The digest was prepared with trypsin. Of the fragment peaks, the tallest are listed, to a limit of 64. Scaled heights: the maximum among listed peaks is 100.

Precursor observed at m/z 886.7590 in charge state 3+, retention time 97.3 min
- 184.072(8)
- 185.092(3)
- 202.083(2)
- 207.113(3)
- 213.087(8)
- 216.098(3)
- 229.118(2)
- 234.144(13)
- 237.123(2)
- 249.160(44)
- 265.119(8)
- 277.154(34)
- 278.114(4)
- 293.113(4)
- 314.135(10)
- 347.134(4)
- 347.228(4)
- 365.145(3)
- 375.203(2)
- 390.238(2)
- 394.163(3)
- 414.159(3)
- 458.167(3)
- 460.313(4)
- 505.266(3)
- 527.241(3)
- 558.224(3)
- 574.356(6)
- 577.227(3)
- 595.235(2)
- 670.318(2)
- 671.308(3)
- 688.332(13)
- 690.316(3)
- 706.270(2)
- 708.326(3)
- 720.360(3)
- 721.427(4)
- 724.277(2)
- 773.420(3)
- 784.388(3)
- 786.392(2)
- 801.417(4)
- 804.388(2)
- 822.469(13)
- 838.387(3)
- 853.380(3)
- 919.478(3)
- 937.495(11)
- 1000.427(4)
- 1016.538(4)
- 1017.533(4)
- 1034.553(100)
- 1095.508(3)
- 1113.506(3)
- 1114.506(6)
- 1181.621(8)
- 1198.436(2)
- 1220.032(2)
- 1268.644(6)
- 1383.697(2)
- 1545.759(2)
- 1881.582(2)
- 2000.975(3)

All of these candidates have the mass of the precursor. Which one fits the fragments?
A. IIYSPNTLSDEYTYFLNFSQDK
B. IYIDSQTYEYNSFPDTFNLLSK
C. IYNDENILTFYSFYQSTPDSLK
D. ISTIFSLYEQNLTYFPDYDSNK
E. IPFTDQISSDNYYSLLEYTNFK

The answer is B, IYIDSQTYEYNSFPDTFNLLSK. Looking at matched b and y ions, we get 1 for A, 16 for B, 2 for C, 1 for D and 0 for E.

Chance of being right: 99%
Interpreted peaks:
m/z 234.14: y2 +SK
m/z 347.23: y3 +L
m/z 460.31: y4 +L
m/z 574.36: y5 +N
m/z 721.43: y6 +F
m/z 822.47: y7 +T
m/z 937.50: y8 +D
m/z 1034.55: y9 +P
m/z 1181.62: y10 +F
m/z 1268.64: y11 +S
m/z 1545.76: y13 +YN
m/z 277.15: b2 +IY
m/z 390.24: b3 +I
m/z 505.27: b4 +D
m/z 720.36: b6 +SQ
m/z 1113.51: b9 +TYE
m/z 919.48: y8-H2O
m/z 1016.54: y9-H2O
m/z 1017.53: y9-NH3
m/z 1095.51: b9-H2O
m/z 249.16: a2
m/z 184.07: int NS-H2O
m/z 185.09: int PD-CO
m/z 202.08: int NS
m/z 213.09: int PD
m/z 216.10: int SQ
m/z 229.12: int ID
m/z 237.12: int TY-CO
m/z 265.12: int TY
m/z 278.11: int YN
m/z 293.11: int YE
m/z 314.14: int PDT
m/z 347.13: int YNS-H2O
m/z 365.15: int YNS
m/z 375.20: int FNL
m/z 394.16: int TYE
m/z 688.33: int PDTFNL